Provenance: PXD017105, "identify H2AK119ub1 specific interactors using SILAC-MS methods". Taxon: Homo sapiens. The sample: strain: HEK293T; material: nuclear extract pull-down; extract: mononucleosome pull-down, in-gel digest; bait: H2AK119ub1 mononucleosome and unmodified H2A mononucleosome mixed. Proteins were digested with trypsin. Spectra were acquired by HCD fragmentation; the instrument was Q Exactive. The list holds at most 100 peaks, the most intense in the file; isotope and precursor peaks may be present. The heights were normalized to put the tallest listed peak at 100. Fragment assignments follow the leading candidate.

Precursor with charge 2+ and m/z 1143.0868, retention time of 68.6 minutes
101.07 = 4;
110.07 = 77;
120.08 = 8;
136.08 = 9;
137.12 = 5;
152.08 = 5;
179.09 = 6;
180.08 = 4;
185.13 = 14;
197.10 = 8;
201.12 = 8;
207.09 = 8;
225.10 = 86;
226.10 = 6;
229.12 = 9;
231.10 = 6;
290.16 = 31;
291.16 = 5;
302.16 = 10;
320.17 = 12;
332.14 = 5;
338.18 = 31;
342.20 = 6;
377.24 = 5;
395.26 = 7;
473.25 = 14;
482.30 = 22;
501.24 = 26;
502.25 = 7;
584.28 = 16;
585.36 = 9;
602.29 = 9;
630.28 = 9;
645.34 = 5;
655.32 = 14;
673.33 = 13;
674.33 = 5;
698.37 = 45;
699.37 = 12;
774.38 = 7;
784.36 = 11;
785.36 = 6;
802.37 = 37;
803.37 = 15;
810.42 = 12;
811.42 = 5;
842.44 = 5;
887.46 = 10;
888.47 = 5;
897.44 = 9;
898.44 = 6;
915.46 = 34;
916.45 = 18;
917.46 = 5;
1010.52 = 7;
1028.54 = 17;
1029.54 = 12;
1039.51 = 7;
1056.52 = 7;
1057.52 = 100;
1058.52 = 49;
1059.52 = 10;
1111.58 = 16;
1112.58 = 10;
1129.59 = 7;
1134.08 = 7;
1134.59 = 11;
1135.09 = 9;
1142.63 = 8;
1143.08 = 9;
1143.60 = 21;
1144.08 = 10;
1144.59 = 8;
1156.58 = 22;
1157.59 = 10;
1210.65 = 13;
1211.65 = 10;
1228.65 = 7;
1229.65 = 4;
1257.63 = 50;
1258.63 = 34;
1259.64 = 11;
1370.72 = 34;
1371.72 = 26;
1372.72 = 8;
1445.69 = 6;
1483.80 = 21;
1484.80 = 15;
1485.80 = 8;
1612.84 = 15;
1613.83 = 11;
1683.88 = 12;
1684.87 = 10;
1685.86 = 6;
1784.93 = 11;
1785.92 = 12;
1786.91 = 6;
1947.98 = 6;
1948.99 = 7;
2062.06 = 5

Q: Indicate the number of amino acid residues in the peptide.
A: Residues: 20.

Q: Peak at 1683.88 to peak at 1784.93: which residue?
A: Delta = 101.05; match: threonine (T) (residue mass 101.05).

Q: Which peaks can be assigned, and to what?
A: 1057.52 -> y9, 225.10 -> b2, 110.07 -> imm(H), 1257.63 -> y11, 1058.52 -> y9+i, 698.37 -> y6, 802.37 -> b7, 1370.72 -> y12, 1258.63 -> y11+i, 915.46 -> b8, 338.18 -> b3, 501.24 -> b4, 1371.72 -> y12+i, 1156.58 -> y10, 482.30 -> y4, 1483.80 -> y13, 916.45 -> b8+i, 1028.54 -> b9, 1111.58 -> b10-18, 584.28 -> b5-18, 1484.80 -> y13+i, 803.37 -> b7+i, 1612.84 -> y14, 655.32 -> b6-18, 185.13 -> y1, 473.25 -> a4, 1210.65 -> b11-18, 673.33 -> b6, 1683.88 -> y15, 320.17 -> b3-18, 699.37 -> y6+i, 1785.92 -> y16+i, 1029.54 -> b9+i, 1259.64 -> y11+2i, 784.36 -> b7-18, 1134.59 -> prec-18(2+)+i, 1784.93 -> y16, 887.46 -> a8, 1157.59 -> y10+i, 1211.65 -> b11-18+i, 1059.52 -> y9+2i, 1112.58 -> b10-18+i, 602.29 -> b5, 1135.09 -> prec-18(2+)+2i, 897.44 -> b8-18, 1143.08 -> prec(2+), 136.08 -> imm(Y), 120.08 -> imm(F), 197.10 -> a2, 207.09 -> b2-18, 201.12 -> internal-SL, 1485.80 -> y13+2i, 1372.72 -> y12+2i, 1228.65 -> b11, 1134.08 -> prec-18(2+), 1948.99 -> y17+i, 502.25 -> b4+i, 1129.59 -> b10, 395.26 -> y3, 1010.52 -> b9-18, 774.38 -> a7, 1039.51 -> y9-18, 226.10 -> b2+i, 785.36 -> b7-18+i, 1947.98 -> y17, 898.44 -> b8-18+i, 1786.91 -> y16+2i, 842.44 -> y15(2+), 674.33 -> b6+i, 917.46 -> b8+2i, 645.34 -> a6, 888.47 -> a8+i, 1229.65 -> b11+i

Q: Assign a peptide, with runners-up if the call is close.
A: HSLYTAELITVPFDSESPIR[+10.0083]
How sure: secure, 99%

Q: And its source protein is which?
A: ATPase family AAA domain-containing protein 5 (ATAD5, Q96QE3), residues 637 to 656.